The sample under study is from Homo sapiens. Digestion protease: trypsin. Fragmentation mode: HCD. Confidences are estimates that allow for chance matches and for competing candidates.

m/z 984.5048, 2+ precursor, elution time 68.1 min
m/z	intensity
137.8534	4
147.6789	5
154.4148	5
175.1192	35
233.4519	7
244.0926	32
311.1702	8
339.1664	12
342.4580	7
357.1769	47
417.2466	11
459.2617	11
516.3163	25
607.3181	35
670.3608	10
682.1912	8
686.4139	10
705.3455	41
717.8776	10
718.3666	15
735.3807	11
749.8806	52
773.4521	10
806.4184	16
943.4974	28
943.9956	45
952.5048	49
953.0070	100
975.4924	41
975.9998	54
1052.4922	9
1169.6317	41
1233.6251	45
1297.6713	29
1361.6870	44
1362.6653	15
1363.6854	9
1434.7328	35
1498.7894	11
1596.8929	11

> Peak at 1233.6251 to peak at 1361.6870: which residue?
The gap equals 128.0619 and corresponds to glutamine (Q), which has a residue mass of 128.0586.

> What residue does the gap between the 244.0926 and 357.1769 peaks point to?
Gap of 113.0843 observed, consistent with residue mass 113.0841 for leucine or isoleucine (L/I).

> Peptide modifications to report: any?
Yes. Modification entry: oxidation on M8.

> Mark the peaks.
175.1192 = y1 +R, 417.2466 = y3 +LE, 516.3163 = y4 +V, 686.4139 = y6 +GI, 773.4521 = y7 +S, 1233.6251 = y11, 1361.6870 = y12 +Q, 749.8806 = y13^2 +H, 244.0926 = b2 +EN, 357.1769 = b3 +L, 607.3181 = b5 +LH, 735.3807 = b6 +Q, 806.4184 = b7 +A, 1169.6317 = y11-CH4SO, 717.8776 = y13-CH4SO^2, 339.1664 = b3-H2O, 952.5048 = precursor-CH4SO^2, 975.4924 = precursor-H2O^2, 975.9998 = precursor-NH3^2, 953.0070 = precursor-CH4SO^2 13C

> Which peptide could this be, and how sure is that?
{"ENLLHQAM(+15.99)QNSGIVLER": "99%"}

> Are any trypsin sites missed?
No, none.

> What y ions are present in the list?
y1, y3, y4, y6, y7, y11, y12 and y13.